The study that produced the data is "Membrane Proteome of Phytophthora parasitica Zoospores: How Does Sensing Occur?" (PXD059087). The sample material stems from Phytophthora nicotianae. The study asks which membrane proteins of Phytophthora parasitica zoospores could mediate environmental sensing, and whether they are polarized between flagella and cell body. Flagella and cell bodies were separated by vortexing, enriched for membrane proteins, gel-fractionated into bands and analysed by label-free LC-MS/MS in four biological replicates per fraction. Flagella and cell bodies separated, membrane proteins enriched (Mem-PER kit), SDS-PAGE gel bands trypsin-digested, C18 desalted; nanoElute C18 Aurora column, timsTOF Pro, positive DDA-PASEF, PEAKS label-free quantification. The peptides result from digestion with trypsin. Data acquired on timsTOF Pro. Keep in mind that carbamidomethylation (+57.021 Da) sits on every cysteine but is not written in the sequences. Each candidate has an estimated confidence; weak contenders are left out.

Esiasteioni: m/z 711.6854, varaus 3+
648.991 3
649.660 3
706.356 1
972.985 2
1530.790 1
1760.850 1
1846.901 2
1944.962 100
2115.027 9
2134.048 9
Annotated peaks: 1530.790 [y14]; 1760.850 [y16 +ET]; 1944.962 [y18 +PS]; 972.985 [y18^2]; 648.991 [y18^3]
Candidate peptides:
  STPSETADETHAVDTLLAFK: 0.60